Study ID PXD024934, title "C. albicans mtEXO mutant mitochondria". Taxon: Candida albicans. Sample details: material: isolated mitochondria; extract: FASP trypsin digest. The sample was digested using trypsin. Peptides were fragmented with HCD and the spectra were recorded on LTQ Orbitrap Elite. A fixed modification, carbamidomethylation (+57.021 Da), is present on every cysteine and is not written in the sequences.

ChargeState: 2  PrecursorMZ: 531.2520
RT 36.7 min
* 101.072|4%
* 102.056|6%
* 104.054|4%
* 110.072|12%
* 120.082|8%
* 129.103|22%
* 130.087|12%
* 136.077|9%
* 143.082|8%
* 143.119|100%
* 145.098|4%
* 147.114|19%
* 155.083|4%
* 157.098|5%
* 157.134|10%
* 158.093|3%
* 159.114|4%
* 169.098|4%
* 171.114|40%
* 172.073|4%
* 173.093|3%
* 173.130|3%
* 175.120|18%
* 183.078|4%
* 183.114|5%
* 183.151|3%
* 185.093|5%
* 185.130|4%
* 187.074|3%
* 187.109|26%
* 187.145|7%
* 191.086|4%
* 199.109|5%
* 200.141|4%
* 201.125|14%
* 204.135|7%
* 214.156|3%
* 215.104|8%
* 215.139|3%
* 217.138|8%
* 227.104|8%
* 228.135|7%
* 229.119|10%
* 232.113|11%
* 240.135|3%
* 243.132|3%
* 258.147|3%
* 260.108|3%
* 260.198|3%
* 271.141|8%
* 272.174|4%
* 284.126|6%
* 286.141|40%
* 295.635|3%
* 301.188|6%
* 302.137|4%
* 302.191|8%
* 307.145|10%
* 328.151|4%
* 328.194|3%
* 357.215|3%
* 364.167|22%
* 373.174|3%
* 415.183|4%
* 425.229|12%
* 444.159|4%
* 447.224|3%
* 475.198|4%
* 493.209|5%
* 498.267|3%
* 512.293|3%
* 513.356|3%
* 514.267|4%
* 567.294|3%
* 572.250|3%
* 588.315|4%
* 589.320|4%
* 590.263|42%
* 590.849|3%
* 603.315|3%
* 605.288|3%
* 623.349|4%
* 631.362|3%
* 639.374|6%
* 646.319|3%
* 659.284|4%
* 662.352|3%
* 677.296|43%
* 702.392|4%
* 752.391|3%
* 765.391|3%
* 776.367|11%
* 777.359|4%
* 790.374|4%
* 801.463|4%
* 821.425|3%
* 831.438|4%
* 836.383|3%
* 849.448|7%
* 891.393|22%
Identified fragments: {"y1 +K": 147.114, "y2 +C": 307.145, "y3 +G": 364.167, "y4 +E": 493.209, "y5 +P": 590.263, "y5^2": 295.635, "y6 +S": 677.296, "y7 +V": 776.367, "y8 +D": 891.393, "b2 +GL": 171.114, "b3 +D": 286.141, "y1-H2O": 129.103, "y1-NH3": 130.087, "y4-H2O": 475.198, "y5-H2O": 572.250, "y6-H2O": 659.284, "a2": 143.119, "a3": 258.147, "int SP-CO": 157.098, "int VS-CO": 159.114, "int VS-H2O": 169.098, "int SP": 185.093, "int EG": 187.074, "int VS": 187.109, "int PE-CO": 199.109, "int LD-CO": 201.125, "int DV": 215.104, "int PE": 227.104, "int LD": 229.119, "int PEG": 284.126, "int DVS": 302.137, "int PEGC": 444.159, "Imm-E": 102.056}
Rank 1: GLDVSPEGCK (99%)
Chemical formula: C43H72N12O17S; Monoisotopic mass: 1060.4859 Da; Precursor error: +3.3 ppm; Explained intensity: 61%; Cleavages seen: 8 of 9; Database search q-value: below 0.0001; Precursor neutral mass: 1060.489 Da; Residues the ladder does not order: G1-L2